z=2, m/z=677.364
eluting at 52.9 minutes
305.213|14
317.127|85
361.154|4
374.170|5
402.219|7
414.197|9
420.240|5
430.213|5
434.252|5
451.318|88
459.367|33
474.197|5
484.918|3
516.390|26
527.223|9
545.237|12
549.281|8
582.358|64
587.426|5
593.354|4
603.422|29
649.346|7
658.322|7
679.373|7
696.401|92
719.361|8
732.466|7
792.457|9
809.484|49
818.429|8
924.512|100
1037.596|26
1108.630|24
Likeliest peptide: MNALDLNMK(tmtpro) [99%]
Modifications: a TMTpro tag on K9
Chemical formula: C51[13C]7H101N13[15N]2O17S2
Cleavages seen: 7 of 8
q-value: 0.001
Source protein: Heme oxygenase 2 (HMOX2, P30519)
Residues: 206-214
Measured neutral mass: 1352.713 Da
Residues the ladder does not order: M1-N2
Explained peaks:
| m/z | ion |
|---|---|
| 305.213 | tag ion |
| 317.127 | b3 |
| 414.197 | internal NALD |
| 430.213 | b4 |
| 451.318 | y1 |
| 474.197 | internal DLNM |
| 527.223 | b5-H2O |
| 545.237 | b5 |
| 582.358 | y2 |
| 658.322 | b6 |
| 679.373 | y3-NH3 |
| 696.401 | y3 |
| 792.457 | y4-NH3 |
| 809.484 | y4 |
| 924.512 | y5 |
| 1037.596 | y6 |
| 1108.630 | y7 |

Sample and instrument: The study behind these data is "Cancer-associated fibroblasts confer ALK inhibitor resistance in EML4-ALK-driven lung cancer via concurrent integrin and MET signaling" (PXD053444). The material is from Homo sapiens. The study asks how cancer-associated fibroblasts make EML4-ALK-driven non-small cell lung cancer cells resistant to ALK kinase inhibitors. Cell-type-specific labelling with amino acid precursors (CTAP) was combined with TMTpro 16-plex expression proteomics to compare cancer cells in monoculture and in coculture with fibroblasts, treated with vehicle (DMSO) or an ALK inhibitor, with 4 replicates each. All runs here are high-pH fractions of one multiplexed pool. Urea lysis, reduction/alkylation, Lys-C digestion, TMTpro 16-plex labelling, pooling, high-pH reversed-phase fractionation into 24 concatenated fractions; nanoLC C18 120-min gradient, Q Exactive HF-X, top-20 DDA. Experimental condition: run type: fraction series; extract: whole proteome (no phospho-enrichment); tmt channels: vehicle (DMSO) or ALK inhibitor (AL1), monoculture or coculture with fibroblasts, 4 replicates each; fraction: 12.